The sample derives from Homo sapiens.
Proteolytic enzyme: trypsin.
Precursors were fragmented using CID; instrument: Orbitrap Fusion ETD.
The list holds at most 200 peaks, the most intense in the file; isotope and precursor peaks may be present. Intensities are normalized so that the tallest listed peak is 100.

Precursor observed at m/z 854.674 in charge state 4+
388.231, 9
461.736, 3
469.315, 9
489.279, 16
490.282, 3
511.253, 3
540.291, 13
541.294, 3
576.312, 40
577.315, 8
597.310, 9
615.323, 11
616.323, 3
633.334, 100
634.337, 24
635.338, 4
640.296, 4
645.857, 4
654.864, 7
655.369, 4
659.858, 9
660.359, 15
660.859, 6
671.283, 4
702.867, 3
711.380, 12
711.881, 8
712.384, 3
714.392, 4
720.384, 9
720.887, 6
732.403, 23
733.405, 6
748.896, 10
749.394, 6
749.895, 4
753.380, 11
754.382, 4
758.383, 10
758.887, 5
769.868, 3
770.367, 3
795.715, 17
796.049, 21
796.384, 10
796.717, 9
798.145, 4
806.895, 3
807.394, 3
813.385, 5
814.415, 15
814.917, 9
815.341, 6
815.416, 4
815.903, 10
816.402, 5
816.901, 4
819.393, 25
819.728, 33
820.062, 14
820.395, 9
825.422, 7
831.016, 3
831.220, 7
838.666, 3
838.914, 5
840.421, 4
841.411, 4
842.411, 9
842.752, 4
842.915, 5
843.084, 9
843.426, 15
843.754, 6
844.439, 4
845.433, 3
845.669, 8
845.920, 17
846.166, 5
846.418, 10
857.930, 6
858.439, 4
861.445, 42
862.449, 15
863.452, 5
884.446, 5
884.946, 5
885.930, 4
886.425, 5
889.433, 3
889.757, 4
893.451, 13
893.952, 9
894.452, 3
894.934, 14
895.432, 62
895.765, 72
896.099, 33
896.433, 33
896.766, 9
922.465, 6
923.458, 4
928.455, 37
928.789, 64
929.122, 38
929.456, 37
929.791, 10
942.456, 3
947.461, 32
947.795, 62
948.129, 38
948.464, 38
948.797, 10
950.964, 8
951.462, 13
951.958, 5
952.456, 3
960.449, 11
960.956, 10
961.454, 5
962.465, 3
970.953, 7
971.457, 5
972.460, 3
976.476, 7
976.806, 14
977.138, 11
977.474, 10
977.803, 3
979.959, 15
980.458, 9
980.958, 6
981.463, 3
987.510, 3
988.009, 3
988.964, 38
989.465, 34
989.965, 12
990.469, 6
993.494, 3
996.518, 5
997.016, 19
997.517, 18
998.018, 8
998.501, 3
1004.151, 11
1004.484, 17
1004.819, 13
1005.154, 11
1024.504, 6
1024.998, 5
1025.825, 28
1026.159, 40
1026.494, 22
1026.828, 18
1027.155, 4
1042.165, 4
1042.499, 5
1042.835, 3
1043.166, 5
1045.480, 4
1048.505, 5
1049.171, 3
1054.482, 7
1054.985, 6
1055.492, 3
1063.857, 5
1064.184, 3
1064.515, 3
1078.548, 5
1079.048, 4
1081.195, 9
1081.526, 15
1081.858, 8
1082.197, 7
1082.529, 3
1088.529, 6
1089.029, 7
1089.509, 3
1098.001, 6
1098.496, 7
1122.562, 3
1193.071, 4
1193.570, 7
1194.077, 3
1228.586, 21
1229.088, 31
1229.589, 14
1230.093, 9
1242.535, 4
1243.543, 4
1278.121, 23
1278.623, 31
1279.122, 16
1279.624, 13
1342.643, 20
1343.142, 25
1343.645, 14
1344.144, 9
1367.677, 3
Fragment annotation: -
Best match: no confident match
Neutral mass: 3414.667 Da